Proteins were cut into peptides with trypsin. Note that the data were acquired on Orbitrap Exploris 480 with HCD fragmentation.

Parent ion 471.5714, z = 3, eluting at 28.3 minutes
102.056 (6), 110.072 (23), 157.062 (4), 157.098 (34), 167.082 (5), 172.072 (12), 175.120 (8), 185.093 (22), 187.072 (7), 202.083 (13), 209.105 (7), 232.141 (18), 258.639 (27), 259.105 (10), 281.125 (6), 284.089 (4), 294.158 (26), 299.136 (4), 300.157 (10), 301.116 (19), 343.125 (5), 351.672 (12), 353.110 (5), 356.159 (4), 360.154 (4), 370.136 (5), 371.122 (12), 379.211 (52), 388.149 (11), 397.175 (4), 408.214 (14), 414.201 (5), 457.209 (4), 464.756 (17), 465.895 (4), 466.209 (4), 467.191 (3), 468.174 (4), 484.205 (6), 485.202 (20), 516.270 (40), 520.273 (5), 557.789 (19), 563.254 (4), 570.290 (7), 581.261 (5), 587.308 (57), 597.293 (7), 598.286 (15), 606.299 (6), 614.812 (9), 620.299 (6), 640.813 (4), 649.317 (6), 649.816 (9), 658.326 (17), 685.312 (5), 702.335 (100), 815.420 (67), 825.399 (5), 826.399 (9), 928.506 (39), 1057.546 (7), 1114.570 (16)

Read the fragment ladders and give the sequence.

The uncharged mass of the precursor at m/z 471.5714 (3+) is 1411.692 Da.

Series: y; read from: C-terminus; start: water plus a proton (19.018):
y1 175.120: +156.102 = R
y2 232.141: +57.021 = G
y3 379.211: +147.070 = F
y4 516.270: +137.059 = H
y5 587.308: +71.038 = A
y6 702.335: +115.027 = D
y7 815.420: +113.085 = L/I
y8 928.506: +113.086 = L/I
y9 1057.546: +129.040 = E
y10 1114.570: +57.024 = G
MH+ - last y ion: 298.13 = unidentified residues

Take a proton (1.007) as the start and read the b series from the N-terminus:
b2 185.093: +184.086 = a gap that fits P + S (order open)
b3 299.136: +114.043 = N
b4 356.159: +57.023 = G
b5 485.202: +129.043 = E
b6 598.286: +113.084 = L/I
b8 826.399: +228.113 = a gap that fits D + L/I, or E + V, or M + P (order open)

What the steps support is [184.086 Da]NGELLDAHFGR; they leave the rest open. Leu and Ile weigh the same, so both are written L.

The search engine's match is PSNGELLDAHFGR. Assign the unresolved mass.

184.086 = PS (calculated 184.085)
Calculated mass 1411.684 Da; observed 1411.692 Da.

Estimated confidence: 0.99
Ions assigned:
m/z 102.06: imm. E
m/z 110.07: imm. H
m/z 157.10: a2
m/z 167.08: b2-H2O
m/z 172.07: int NG
m/z 175.12: y1
m/z 185.09: b2
m/z 187.07: int GE
m/z 202.08: int SN
m/z 209.11: int AH
m/z 232.14: y2
m/z 258.64: y4(2+)
m/z 259.11: int SNG
m/z 281.13: b3-H2O
m/z 294.16: y5(2+)
m/z 299.14: b3
m/z 300.16: int GEL
m/z 301.12: int NGE
m/z 351.67: y6(2+)
m/z 356.16: b4
m/z 379.21: y3
m/z 388.15: int SNGE
m/z 408.21: y7(2+)
m/z 414.20: int NGEL
m/z 457.21: a5
m/z 464.76: y8(2+)
m/z 465.90: precursor-NH3(3+)
m/z 467.19: b5-H2O
m/z 468.17: b5-NH3
m/z 485.20: b5
m/z 516.27: y4
m/z 520.27: y9-H2O(2+)
m/z 557.79: y10(2+)
m/z 570.29: a6
m/z 581.26: b6-NH3
m/z 587.31: y5
m/z 598.29: b6
m/z 606.30: y11-NH3(2+)
m/z 614.81: y11(2+)
m/z 649.32: y12-H2O(2+)
m/z 649.82: y12-NH3(2+)
m/z 658.33: y12(2+)
m/z 685.31: y6-NH3
m/z 702.34: y6
m/z 815.42: y7
m/z 826.40: b8
m/z 928.51: y8
m/z 1057.55: y9
m/z 1114.57: y10